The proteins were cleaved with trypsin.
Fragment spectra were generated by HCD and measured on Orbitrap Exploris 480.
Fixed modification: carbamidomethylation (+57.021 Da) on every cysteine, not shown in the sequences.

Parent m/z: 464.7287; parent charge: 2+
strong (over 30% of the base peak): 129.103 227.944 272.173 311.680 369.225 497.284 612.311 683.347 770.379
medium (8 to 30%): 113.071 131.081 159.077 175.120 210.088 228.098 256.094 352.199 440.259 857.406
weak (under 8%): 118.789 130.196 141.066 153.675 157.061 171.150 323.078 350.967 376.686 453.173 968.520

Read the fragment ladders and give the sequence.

With m/z 464.7287 and charge 2+, the precursor has a neutral mass of 927.443 Da.

y ladder (C-terminus first), start = water + proton (19.018):
y1 175.120: +156.102 = R
y2 272.173: +97.053 = P
y3 369.225: +97.052 = P
y4 440.259: +71.034 = A
y5 497.284: +57.025 = G
y6 612.311: +115.027 = tentatively D
y7 683.347: +71.036 = A
y8 770.379: +87.032 = S
y9 857.406: +87.027 = S
What is left from the last y ion to MH+: 71.04 = A

Putting the steps together: ASSA[gap 115.027]GAPPR. This is not a full sequence.

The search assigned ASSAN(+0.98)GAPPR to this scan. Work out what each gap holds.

115.027: N(+0.98), 115.027 by calculation
The peptide's calculated mass is 927.441 Da.

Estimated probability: 99%
Identified fragments: y1 = 175.120; y2 = 272.173; y3 = 369.225; y4 = 440.259; y5 = 497.284; y6 = 612.311; y7 = 683.347; y8 = 770.379; y9 = 857.406; b2 = 159.077; y3-NH3 = 352.199; y8-H2O^2 = 376.686; b2-H2O = 141.066; b3-H2O = 228.098; a2 = 131.081